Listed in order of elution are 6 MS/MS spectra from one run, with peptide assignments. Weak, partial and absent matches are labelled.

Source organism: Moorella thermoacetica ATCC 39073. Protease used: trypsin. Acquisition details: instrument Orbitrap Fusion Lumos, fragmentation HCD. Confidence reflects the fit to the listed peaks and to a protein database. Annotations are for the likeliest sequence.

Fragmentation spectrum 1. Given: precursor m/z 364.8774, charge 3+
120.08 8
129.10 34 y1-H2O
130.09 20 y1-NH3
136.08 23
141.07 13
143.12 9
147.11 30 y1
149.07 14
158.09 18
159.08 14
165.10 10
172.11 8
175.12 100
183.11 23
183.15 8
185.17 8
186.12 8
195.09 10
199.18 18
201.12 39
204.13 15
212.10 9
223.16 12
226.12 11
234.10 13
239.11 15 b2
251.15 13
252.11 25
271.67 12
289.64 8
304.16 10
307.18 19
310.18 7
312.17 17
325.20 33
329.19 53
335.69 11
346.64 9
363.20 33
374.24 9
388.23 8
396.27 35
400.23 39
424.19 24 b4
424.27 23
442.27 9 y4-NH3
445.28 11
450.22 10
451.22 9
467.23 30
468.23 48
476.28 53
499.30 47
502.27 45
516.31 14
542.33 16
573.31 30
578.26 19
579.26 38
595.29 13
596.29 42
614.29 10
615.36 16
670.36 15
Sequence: THGQPIQAIK
How sure: very weak, 35%
Measured neutral mass: 1091.610 Da

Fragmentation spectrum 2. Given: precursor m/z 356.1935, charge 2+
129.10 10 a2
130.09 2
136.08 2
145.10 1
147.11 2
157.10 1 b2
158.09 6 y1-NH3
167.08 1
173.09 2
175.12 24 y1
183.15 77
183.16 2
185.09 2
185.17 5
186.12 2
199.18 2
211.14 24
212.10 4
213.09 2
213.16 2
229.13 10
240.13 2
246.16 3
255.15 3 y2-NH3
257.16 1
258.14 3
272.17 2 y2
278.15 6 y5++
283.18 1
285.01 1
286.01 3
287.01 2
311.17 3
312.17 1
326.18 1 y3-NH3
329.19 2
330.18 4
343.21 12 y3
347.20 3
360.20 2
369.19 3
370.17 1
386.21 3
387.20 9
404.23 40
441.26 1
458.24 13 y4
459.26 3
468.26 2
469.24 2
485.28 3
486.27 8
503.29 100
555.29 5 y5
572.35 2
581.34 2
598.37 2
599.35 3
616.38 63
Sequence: GVPDAPR
How sure: moderate, 80%
Measured neutral mass: 710.372 Da

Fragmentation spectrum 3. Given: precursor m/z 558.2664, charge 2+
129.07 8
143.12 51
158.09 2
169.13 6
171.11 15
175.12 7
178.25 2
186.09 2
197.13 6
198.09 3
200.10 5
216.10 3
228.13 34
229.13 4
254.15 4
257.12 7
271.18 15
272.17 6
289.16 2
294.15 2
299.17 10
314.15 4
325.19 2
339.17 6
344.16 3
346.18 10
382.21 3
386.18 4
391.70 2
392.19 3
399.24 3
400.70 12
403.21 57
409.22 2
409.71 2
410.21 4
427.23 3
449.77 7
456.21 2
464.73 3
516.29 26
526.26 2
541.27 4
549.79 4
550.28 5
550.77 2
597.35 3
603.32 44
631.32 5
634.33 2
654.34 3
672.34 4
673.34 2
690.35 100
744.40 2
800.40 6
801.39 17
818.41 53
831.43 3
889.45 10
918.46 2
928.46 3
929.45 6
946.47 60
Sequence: no peptide assigned
Measured neutral mass: 1114.518 Da
A peptide near this m/z would explain some peaks: GIGAQSSIGGGGR, charge 2, m/z 558.79; its peaks: b2 171.11, y1 175.12, b3 228.13, y3 289.16, b4 299.17, y4 346.18, y5 403.21, b5 427.23, y6 516.29, y7 603.32, y8 690.35, y9 818.41, y10 889.45, y11 946.47

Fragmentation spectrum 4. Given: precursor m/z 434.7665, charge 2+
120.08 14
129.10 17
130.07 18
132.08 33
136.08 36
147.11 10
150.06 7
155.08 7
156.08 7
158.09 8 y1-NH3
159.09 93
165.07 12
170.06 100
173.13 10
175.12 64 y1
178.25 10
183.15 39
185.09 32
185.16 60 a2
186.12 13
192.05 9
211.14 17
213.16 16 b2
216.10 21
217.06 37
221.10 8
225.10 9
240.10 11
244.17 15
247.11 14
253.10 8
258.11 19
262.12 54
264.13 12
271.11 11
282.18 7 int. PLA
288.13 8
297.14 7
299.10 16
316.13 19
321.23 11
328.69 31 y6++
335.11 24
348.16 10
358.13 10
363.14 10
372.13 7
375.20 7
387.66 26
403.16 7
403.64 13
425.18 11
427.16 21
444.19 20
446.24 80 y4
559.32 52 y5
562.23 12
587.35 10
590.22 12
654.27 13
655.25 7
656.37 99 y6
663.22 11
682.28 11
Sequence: VIPLAAER
How sure: strong, 85%
Backbone bonds with an ion: 4 of 7; Measured neutral mass: 867.518 Da; Residues the ladder does not order: V1-I2, A5-E7

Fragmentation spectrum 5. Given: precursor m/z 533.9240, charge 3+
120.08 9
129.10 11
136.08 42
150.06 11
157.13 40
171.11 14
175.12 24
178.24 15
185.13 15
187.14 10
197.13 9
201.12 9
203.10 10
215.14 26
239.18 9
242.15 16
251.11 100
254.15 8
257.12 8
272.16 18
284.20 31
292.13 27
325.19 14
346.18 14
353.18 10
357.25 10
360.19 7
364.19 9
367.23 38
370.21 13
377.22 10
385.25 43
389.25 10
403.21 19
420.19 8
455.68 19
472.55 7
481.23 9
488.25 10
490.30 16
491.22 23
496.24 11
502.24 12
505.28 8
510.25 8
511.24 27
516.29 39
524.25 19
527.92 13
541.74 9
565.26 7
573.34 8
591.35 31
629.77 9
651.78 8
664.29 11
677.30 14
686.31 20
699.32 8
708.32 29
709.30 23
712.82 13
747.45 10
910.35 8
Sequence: no reliable match
Measured neutral mass: 1598.750 Da

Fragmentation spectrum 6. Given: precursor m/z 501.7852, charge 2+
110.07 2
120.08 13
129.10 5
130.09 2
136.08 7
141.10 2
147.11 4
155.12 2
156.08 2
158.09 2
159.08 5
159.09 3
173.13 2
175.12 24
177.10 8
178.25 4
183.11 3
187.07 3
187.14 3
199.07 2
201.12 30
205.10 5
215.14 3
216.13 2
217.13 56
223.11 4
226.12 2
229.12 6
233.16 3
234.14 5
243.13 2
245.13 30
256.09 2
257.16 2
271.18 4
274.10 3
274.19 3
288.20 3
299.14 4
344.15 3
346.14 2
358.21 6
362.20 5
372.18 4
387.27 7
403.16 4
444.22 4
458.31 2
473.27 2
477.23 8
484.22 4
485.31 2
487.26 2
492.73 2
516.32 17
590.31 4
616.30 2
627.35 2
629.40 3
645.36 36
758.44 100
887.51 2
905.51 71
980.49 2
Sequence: unidentified
Measured neutral mass: 1001.556 Da